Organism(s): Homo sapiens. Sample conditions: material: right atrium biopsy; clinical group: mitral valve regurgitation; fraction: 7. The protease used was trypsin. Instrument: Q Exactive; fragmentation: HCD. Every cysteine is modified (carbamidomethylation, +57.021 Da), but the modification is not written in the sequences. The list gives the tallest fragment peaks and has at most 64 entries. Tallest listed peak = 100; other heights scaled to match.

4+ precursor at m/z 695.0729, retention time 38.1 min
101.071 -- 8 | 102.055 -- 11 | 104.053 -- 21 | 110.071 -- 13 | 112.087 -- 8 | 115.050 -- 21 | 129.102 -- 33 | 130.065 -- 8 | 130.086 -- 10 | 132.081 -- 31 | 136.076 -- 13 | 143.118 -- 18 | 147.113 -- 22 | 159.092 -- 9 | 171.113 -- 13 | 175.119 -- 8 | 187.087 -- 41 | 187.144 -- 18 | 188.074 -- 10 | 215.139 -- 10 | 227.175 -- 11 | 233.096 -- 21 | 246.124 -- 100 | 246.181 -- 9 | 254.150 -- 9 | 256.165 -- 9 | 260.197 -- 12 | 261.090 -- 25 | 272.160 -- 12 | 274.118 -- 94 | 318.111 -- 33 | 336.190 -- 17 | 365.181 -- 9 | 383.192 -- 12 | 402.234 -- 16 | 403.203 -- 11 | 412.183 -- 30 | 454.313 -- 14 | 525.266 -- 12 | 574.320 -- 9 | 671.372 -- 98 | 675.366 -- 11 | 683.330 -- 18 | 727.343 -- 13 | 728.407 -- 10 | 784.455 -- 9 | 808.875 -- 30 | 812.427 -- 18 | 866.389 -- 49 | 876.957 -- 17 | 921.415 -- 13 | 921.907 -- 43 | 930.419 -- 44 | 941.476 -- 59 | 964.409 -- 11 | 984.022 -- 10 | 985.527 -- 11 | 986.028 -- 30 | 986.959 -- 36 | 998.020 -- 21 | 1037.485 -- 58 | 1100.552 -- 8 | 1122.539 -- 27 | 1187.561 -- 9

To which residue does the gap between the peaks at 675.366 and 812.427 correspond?
Delta = 137.061; match: histidine (H) (residue mass 137.059).

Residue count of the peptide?
Number of residues: 23.

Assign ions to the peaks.
101.071 [Imm-Q]; 102.055 [Imm-E]; 104.053 [Imm-M]; 110.071 [Imm-H]; 129.102 [y1-H2O]; 130.086 [y1-NH3]; 136.076 [Imm-Y]; 143.118 [int GL-CO]; 147.113 [y1]; 159.092 [Imm-W]; 171.113 [int GL]; 187.144 [int LT-CO]; 215.139 [int LT]; 233.096 [int ME-CO]; 246.124 [a2]; 246.181 [y2]; 261.090 [int ME]; 272.160 [y5-H2O 2+]; 274.118 [b2]; 318.111 [int MEG]; 675.366 [y6]; 727.343 [y12 2+]; 808.875 [y13 2+]; 812.427 [y7]; 866.389 [y14 2+]; 921.415 [y15-H2O 2+]; 921.907 [y15-NH3 2+]; 930.419 [y15 2+]; 986.959 [y16 2+]; 1037.485 [y17 2+]; 1100.552 [y9]; 1122.539 [y19 2+]

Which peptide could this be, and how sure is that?
SWMEGLTLQDYSEHCKHNESVVK [confident]